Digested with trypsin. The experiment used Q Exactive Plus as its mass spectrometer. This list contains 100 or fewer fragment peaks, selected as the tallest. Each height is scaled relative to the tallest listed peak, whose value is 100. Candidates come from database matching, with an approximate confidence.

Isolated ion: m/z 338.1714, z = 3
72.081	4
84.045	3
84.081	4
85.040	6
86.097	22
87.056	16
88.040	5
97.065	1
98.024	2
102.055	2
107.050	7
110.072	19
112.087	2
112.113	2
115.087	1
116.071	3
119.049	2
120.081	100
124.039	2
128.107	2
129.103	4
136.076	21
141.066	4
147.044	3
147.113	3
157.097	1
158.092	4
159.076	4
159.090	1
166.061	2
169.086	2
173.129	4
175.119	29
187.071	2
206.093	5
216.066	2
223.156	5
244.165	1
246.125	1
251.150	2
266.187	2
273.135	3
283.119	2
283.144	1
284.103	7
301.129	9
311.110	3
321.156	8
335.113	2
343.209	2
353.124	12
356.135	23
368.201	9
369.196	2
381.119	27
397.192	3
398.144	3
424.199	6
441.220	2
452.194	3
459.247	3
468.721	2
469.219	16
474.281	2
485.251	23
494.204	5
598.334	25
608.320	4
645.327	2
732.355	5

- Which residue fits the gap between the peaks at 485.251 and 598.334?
  The gap comes to 113.083. The residue that fits is leucine or isoleucine (L/I), residue mass 113.084.

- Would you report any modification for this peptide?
  Negative.

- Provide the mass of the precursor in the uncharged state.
  1011.492 Da, where the mass equals 3 times (m/z − 1.00728).

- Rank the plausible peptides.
  NYHIFYR
Confidence: very strong, 98%

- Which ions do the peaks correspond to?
  y1 175.12 | y3 485.25 | y4 598.33 | y5++ 368.20 | y1-NH3 158.09 | y2-NH3 321.16 | y6-NH3++ 441.22 | b3-NH3 398.14 | a1 87.06 | int HI-CO 223.16 | int HI 251.15 | int YH-CO 273.14 | int YH 301.13 | imm L/I 86.10 | imm H 110.07 | imm R-NH3 112.09 | imm F 120.08 | imm Y 136.08

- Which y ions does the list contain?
  y1, y3, y4 and y5.

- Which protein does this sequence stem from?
  Unconventional myosin-VI (Myo6, Q64331), residues 244 to 250.